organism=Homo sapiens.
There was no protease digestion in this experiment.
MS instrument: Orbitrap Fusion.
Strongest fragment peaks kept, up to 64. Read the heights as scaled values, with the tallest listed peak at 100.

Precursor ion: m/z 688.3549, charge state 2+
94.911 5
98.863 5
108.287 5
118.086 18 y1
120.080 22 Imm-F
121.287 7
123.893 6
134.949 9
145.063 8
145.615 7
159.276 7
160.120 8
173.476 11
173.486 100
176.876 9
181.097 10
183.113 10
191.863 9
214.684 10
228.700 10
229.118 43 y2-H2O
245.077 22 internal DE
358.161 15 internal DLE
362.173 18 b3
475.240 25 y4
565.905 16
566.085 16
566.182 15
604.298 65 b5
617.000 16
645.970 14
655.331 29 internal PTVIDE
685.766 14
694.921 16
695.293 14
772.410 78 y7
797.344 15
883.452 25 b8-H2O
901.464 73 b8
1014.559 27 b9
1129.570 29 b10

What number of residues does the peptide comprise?
12 residues.

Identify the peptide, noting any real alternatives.
- FVDLEPTVIDEV	0.98

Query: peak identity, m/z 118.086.
That's y1 at m/z 118.086, in other words the last residue (V), charge 1+.

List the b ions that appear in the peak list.
b3, b5, b8, b9 and b10.

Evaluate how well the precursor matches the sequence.
The mass error is +2.5 ppm, as the calculated m/z is 688.3532.

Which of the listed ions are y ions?
y1, y4 and y7.